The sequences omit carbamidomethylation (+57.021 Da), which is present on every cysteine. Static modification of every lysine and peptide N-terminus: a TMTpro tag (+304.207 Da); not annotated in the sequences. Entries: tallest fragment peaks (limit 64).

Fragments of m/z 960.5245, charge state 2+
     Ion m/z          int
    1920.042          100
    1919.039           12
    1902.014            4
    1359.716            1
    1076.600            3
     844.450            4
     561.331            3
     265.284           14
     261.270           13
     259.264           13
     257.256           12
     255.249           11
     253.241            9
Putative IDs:
1. QQPGEPGGQTGQK | 60%
2. another sequence or form | 40%
Neutral mass: 1919.034 Da
Fragment annotation: y8 (1076.60); y11 (1359.72); b2 (561.33); b5 (844.45); parent (1920.04)

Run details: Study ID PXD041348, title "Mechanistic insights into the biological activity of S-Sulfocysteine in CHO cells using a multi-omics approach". The sample analysed here came from Cricetulus griseus. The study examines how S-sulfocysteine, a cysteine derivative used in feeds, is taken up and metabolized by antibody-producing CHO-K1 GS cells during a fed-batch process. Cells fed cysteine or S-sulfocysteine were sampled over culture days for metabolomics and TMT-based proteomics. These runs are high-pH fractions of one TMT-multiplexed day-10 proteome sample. Recorded for this sample: run type: fraction series; strain: CHO-K1 GS; material: cells; extract: tryptic peptides, high pH reversed-phase fraction; fraction: fraction 2. The proteins were cleaved with trypsin. Tandem mass spectra were obtained on timsTOF Pro.